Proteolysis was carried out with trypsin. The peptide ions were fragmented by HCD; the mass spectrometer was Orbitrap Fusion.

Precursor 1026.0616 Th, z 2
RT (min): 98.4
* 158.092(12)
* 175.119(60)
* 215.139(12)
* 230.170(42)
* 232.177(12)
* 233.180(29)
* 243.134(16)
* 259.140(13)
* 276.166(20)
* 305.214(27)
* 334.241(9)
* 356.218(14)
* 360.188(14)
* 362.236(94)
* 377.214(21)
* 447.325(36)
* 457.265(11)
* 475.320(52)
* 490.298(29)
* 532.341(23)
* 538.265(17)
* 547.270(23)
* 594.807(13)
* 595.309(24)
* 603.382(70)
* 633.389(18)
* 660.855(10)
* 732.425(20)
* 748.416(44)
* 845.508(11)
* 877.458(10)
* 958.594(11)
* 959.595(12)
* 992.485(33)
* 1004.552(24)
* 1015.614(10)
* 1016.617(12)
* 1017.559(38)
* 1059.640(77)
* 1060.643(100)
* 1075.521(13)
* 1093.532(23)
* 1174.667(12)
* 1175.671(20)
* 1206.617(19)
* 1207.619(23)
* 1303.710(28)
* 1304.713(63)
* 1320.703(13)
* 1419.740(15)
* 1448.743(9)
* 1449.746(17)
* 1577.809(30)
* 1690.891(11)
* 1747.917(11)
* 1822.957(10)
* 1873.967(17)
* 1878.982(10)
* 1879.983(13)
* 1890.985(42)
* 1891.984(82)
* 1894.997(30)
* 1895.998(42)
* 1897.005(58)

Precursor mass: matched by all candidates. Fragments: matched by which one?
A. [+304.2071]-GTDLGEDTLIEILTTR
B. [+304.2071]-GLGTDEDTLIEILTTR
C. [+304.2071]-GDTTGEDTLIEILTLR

B
Match counts for b and y ions: 18 for A, 21 for B and 2 for C.

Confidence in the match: 99%
Peak annotations: 175.119 y1+, 276.166 y2+, 377.214 y3+, 490.298 y4+, 603.382 y5+, 732.425 y6+, 845.508 y7+, 958.594 y8+, 1059.640 y9+, 1174.667 y10+, 1303.710 y11+, 362.236 b1+, 475.320 b2+, 532.341 b3+, 633.389 b4+, 748.416 b5+, 877.458 b6+, 992.485 b7+, 1093.532 b8+, 1206.617 b9+, 1448.743 b11+, 158.092 y1-NH3+, 259.140 y2-NH3+, 360.188 y3-NH3+, 1075.521 b8-H2O+, 334.241 a1+, 447.325 a2+, 215.139 internal-TL, 243.134 internal-IE, 356.218 internal-LIE, 457.265 internal-TLIE, 305.214 cleaved tag, 959.595 y8+ isotope, 1060.643 y9+ isotope, 1207.619 b9+ isotope